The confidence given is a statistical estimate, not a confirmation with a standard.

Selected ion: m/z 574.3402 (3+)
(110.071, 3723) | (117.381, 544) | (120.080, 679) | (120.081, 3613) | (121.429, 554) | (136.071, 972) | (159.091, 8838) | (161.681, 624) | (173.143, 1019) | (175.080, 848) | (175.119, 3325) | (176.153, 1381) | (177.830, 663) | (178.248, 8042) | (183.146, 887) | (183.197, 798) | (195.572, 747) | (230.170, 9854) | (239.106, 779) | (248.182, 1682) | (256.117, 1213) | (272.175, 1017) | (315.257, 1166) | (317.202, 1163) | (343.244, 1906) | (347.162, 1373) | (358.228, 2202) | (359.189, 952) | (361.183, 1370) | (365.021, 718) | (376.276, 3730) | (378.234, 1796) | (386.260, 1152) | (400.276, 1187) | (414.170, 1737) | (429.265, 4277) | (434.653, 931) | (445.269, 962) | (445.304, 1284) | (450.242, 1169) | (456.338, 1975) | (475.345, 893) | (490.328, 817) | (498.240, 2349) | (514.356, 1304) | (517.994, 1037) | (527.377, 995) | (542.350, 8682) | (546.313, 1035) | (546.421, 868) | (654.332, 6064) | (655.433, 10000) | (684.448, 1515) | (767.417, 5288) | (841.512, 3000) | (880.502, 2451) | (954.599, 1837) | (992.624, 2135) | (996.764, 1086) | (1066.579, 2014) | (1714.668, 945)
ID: (tmt)-QALIWLLGVHGER (firm)
Modifications: a TMT 6/10/11-plex tag on the N-terminus
Monoisotopic mass: 1719.9987 Da
Intensity explained: 56%
Cleavages seen: 10 of 12
From protein: AP-4 complex subunit beta-1 (AP4B1, Q9Y6B7)
Residues: 437-449
Protein's organism: Homo sapiens
Residues whose order the peaks leave open: G8-V9, G11-E12
Annotation: 175.12 y(1), 361.18 y(3), 498.24 y(4), 654.33 y(6), 767.42 y(7), 880.50 y(8), 1066.58 y(9), 358.23 b(1), 429.27 b(2), 542.35 b(3), 655.43 b(4), 841.51 b(5), 954.60 b(6), 514.36 a(3), 110.07 immonium H, 159.09 immonium W, 230.17 cleaved tag

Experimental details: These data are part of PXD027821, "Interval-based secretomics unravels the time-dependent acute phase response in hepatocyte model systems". In terms of species, the sample is from Homo sapiens. The sample: material: secretome (cell culture supernatant). The protease here was trypsin. Instrument = Q Exactive.